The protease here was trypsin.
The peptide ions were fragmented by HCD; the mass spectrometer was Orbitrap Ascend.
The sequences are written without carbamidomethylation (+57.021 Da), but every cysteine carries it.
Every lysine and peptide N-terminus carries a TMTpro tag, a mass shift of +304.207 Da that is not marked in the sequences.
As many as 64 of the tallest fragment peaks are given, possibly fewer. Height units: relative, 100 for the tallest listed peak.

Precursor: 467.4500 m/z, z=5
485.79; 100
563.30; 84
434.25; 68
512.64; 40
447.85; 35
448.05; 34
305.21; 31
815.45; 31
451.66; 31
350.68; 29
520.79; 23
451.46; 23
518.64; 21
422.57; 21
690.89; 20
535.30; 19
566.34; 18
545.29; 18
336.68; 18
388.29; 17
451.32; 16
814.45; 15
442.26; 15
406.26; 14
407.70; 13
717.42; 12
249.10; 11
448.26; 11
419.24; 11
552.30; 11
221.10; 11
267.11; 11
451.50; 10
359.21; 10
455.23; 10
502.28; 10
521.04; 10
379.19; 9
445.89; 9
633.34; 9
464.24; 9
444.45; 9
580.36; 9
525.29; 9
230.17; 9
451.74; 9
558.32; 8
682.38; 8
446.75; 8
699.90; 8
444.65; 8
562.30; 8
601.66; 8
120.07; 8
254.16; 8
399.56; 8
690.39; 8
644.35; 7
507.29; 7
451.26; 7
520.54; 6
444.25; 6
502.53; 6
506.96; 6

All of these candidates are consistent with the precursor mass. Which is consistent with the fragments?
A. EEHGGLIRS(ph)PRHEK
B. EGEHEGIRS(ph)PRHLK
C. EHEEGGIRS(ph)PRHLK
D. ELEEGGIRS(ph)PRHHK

Option A.

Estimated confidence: 0.99
Annotation: int. EH-H2O (249.10); int. PR (254.16); int. EH (267.11); tag ion (305.21); b3^2 (350.68); y3^2 (359.21); b4^2 (379.19); b8^3 (399.56); a1 (406.26); b5^2 (407.70); b1 (434.25); precursor-H3PO4^5 (447.85); precursor-H3PO4^5+i (448.05); precursor-H3PO4^5+2i (448.26); y1 (451.32); b9^3 (455.23); b6^2 (464.24); y5^2 (485.79); y9^3 (507.29); b7^2 (520.79); a2 (535.30); y11^3 (545.29); b2 (563.30); y2 (580.36); b9-H3PO4^2 (633.34); y3 (717.42)